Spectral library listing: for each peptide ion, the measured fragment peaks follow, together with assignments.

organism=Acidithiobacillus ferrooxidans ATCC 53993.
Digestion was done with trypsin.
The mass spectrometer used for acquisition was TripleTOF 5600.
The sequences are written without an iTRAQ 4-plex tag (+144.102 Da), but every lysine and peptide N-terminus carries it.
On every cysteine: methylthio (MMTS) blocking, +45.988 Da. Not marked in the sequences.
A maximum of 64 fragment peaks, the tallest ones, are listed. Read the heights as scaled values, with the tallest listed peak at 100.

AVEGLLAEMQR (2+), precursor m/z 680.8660
145.113	13	?
175.122	10	y1
188.153	14	a1
216.148	31	b1
226.120	2	?
229.117	3	VE internal
260.110	4	?
268.143	4	?
269.125	5	?
284.196	3	GLL internal
286.148	11	y2-NH3
287.219	10	a2
291.214	5	?
300.153	6	EGL internal
303.182	4	y2
314.160	4	?
315.214	16	b2
371.205	6	?
395.230	4	?
399.203	3	?
400.166	7	?
416.262	6	a3
417.195	6	y3-NH3
434.216	16	y3
442.264	5	?
444.253	20	b3
461.236	6	?
466.259	3	?
470.262	4	?
484.274	4	?
501.279	30	b4
513.289	3	?
528.234	3	?
546.240	4	y4-NH3
563.259	7	y4
583.342	3	?
586.365	9	a5
596.323	2	?
606.346	3	?
613.335	4	?
614.359	24	b5
617.275	5	y5-NH3
634.295	19	y5
706.329	3	?
727.442	13	b6
730.354	3	y6-NH3
747.372	21	y6
783.425	3	?
798.475	8	b7
860.459	11	y7
900.453	4	y8-NH3
917.481	64	y8
927.534	9	b8
1028.507	9	y9-H2O
1046.526	56	y9
1056.523	3	?
1127.612	3	?
1145.584	58	y10
1153.571	4	?
1198.634	7	?
1216.632	100	?
1218.639	2	?
1342.732	4	?
1360.713	69	?
Assignment confidence: 99%

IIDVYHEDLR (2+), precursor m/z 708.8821
110.074	12	immonium H
145.110	35	tag ion
175.121	18	y1
230.202	23	a1
239.121	7	?
258.197	35	b1
267.108	7	HE internal
271.174	9	y2-NH3
288.204	94	y2
301.129	15	YH internal
342.201	7	?
348.224	6	?
382.145	12	?
386.216	12	?
400.183	7	?
403.226	11	y3
430.171	8	YHE internal
431.181	6	?
480.275	6	?
486.307	87	b3
495.196	6	?
505.230	6	?
512.243	6	?
519.280	8	?
530.261	8	?
532.268	12	y4
545.196	13	?
551.281	9	?
566.334	10	?
573.330	9	?
585.376	41	b4
609.299	9	?
634.338	14	?
644.303	11	?
652.310	10	y5-NH3
659.332	7	?
669.336	30	y5
675.357	6	?
741.399	9	?
748.430	15	b5
757.363	7	?
771.393	6	?
773.411	7	?
801.430	8	?
815.359	6	y6-NH3
832.402	47	y6
872.409	11	?
885.507	6	b6
914.439	9	y7-NH3
931.463	70	y7
985.460	18	?
1014.515	9	?
1030.530	6	?
1046.484	60	y8
1129.574	34	b8
1129.578	8	?
1140.591	8	?
1142.553	10	y9-NH3
1159.581	100	y9
1272.660	89	?
1398.809	10	?
1416.735	67	?
1574.898	6	?
1643.875	6	?
Assignment confidence: 99%

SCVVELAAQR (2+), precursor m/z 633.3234
136.077	7	?
145.108	19	tag ion
175.118	18	y1
216.143	9	?
228.175	10	?
229.123	8	?
232.143	17	b1
286.159	11	?
301.196	15	?
329.222	8	?
336.108	10	?
339.155	7	?
342.192	9	?
353.150	12	a2
357.190	10	y3-NH3
374.217	11	y3
381.135	24	b2
386.256	14	?
406.208	9	?
412.271	20	?
416.225	8	?
428.232	7	y4-NH3
430.276	27	?
445.253	14	y4
452.212	22	a3
457.259	11	?
480.208	40	b3
485.302	9	?
502.271	8	?
531.286	12	?
551.247	8	?
558.329	36	y5
581.302	11	?
586.310	8	?
604.305	10	?
613.369	11	?
628.338	13	?
687.376	24	y6
696.356	11	?
708.308	17	b5
732.348	7	?
742.412	8	?
783.464	15	?
786.442	43	y7
821.392	13	b6
834.421	7	?
851.456	27	?
854.504	20	?
864.470	9	?
885.507	20	y8
887.469	9	?
905.491	8	?
923.469	17	?
946.527	8	?
964.540	16	?
973.516	8	?
1034.512	40	y9
1061.583	27	?
1121.527	100	?
1157.545	35	?
1158.656	18	?
1255.666	10	?
1265.634	65	precursor
1684.951	23	?
Assignment confidence: 99%

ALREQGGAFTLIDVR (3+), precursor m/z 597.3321
110.070	14	?
120.083	27	immonium F
136.079	11	?
145.109	17	tag ion
175.117	27	y1
215.125	12	?
216.138	10	?
257.161	12	y2-NH3
274.190	100	y2
291.210	18	?
292.174	13	?
301.205	17	?
389.211	13	y3
397.160	10	?
401.252	9	?
404.228	10	?
440.274	10	?
450.257	17	?
458.241	12	?
464.254	21	b8++
468.298	14	b3-NH3
489.257	10	?
502.305	15	y4
504.303	11	?
516.295	12	?
569.337	9	?
573.292	12	?
579.303	15	b10-H2O++
590.322	10	?
601.323	9	?
614.366	11	b4
615.383	15	y5
618.377	11	?
630.340	10	?
655.364	10	?
658.359	13	?
672.376	17	?
695.367	11	?
714.411	10	?
716.430	24	y6
725.411	14	b5-NH3
743.407	12	?
755.408	12	?
827.504	16	?
828.471	9	?
835.442	9	?
839.437	14	b7-NH3
856.476	18	b7
856.482	22	?
863.485	9	y7
882.487	10	?
899.508	46	?
910.476	11	b8-NH3
927.517	37	b8
934.530	10	y8
1046.578	32	a9
1074.577	16	b9
1074.595	10	?
1147.642	11	?
1175.629	16	b10
1287.739	13	?
1301.693	9	?
1372.716	14	?
1645.886	15	?
Assignment confidence: 99%

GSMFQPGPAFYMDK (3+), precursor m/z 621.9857
110.072	22	?
120.081	34	immonium F
136.077	18	immonium Y
145.107	39	tag ion
175.116	21	?
246.161	22	?
280.176	21	?
288.208	22	?
289.174	35	?
291.214	100	y1
301.198	16	?
323.174	16	PGPA internal
332.182	19	?
348.209	19	?
374.217	20	?
388.259	18	?
391.180	16	?
392.229	39	?
401.194	16	?
402.236	28	?
406.234	39	y2
414.240	18	?
419.237	16	?
420.210	58	b3
430.274	20	?
442.238	19	?
443.255	19	?
462.223	19	?
474.257	21	?
501.296	30	?
517.300	19	?
537.278	27	y3
539.283	31	?
541.305	27	?
559.287	16	?
561.309	19	?
565.274	26	?
567.273	52	b4
569.286	22	?
575.276	16	?
576.294	33	y9-H2O++
584.319	35	?
604.306	19	?
619.396	16	?
641.364	16	?
667.333	22	a5
673.353	49	?
689.362	20	?
689.437	19	?
693.352	27	?
695.329	50	b5
700.344	39	y4
728.419	25	?
734.386	17	?
745.387	16	?
789.401	21	?
807.480	16	?
809.484	21	?
810.390	31	?
842.430	16	?
847.413	26	y5
849.421	16	b7
1038.511	29	?
1098.548	21	?
Assignment confidence: 90%